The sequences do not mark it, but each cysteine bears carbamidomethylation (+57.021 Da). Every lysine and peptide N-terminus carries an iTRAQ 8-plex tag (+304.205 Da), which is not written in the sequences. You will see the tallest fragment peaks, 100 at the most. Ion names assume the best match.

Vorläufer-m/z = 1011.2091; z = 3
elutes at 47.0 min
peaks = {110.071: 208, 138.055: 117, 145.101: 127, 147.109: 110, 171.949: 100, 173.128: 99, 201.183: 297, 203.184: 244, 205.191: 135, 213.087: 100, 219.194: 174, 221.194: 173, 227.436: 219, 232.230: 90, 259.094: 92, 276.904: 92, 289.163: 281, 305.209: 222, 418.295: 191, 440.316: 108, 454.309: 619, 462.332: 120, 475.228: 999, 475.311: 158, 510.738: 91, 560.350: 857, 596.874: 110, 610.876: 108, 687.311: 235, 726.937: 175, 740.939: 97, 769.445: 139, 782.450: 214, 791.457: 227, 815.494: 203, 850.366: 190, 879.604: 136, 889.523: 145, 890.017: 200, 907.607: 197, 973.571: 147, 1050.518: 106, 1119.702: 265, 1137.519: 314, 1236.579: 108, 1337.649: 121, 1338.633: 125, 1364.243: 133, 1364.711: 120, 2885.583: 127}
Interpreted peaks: no assignments
Rank 1: not identified

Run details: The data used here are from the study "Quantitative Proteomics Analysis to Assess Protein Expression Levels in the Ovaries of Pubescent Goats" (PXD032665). The sample material stems from Capra hircus. Sample conditions: strain: Anhui white goat; material: ovary; itraq mix: prepubertal and pubertal ovaries. Peptides were produced with trypsin as the protease. For these measurements the instrument was Q Exactive HF.